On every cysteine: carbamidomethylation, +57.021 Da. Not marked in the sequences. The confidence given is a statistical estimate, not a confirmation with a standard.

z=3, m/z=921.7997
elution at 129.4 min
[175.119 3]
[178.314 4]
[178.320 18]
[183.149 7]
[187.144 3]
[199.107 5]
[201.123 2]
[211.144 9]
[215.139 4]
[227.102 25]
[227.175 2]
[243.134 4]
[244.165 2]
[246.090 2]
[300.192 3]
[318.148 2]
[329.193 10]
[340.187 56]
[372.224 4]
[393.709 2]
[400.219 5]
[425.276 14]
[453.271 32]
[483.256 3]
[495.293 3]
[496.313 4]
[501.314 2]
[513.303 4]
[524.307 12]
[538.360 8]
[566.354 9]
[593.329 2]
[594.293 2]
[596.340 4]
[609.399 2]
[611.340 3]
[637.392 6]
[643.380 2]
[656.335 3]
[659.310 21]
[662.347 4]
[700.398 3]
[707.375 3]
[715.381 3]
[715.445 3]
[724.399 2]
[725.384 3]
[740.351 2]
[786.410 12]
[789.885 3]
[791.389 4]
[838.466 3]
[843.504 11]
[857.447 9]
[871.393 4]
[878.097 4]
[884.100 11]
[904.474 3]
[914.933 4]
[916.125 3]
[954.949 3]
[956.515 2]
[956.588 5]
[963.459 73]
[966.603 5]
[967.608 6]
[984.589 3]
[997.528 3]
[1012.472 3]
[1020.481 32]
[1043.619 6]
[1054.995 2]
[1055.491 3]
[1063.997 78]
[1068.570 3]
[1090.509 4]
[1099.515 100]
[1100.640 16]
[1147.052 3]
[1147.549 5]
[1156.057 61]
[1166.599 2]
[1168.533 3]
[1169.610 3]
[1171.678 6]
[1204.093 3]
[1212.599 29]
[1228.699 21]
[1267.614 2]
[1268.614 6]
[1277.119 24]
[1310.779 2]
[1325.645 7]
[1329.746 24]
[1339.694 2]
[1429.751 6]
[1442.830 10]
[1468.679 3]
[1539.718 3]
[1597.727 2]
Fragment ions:
y1 +R 175.119
y3 +GP 329.193
y6 +SNE 659.310
y8 +PD 871.393
y13^2+ 740.351
y14^2+ +V 789.885
y16^2+ +SY 914.933
y17^2+ +P 963.459
y18^2+ +N 1020.481
y19^2+ +S 1063.997
y20^2+ +A 1099.515
y21^2+ +L 1156.057
y22^2+ +L 1212.599
y23^2+ +E 1277.119
y24^2+ +P 1325.645
y24^3+ 884.100
b2 +IP 211.144
b3 +E 340.187
b4 +L 453.271
b5 +L 566.354
b6 +A 637.392
b8 +SN 838.466
y11-NH3 1168.533
y17-NH3^2+ 954.949
y19-H2O^2+ 1054.995
y19-NH3^2+ 1055.491
y20-H2O^2+ 1090.509
y21-H2O^2+ 1147.052
y21-NH3^2+ 1147.549
y22-NH3^2+ 1204.093
y23-NH3^2+ 1268.614
a2 183.149
a4 425.276
a5 538.360
a6 609.399
precursor-NH3^3+ 916.125
PE-CO internal 199.107
EL-CO internal 215.139
PE internal 227.102
LL internal 227.175
EL internal 243.134
PELLA internal 524.307
PSYVF internal 594.293
PELLAS internal 611.340
Matches:
1) IPELLASNPSYVFFSARPDSNEGPR [99%]
Theoretical neutral mass: 2762.3664 Da
Error: +3.9 ppm
Bonds covered: 15 of 24
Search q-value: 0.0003
Order not shown by the fragments: S10-Y11, F13-R17, P18-D19, S20-E22, G23-P24

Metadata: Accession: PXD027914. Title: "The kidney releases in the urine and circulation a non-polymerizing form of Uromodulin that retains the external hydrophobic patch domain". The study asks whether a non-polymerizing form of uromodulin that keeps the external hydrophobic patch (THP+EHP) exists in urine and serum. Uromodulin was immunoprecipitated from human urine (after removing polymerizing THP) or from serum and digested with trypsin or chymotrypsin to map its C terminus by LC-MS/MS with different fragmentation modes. Experimental condition: organism: Homo sapiens; method: Orbitrap Fusion Lumos, trypsin digest, EThcD. Cleavage enzyme: trypsin. Fragmentation was carried out by HCD.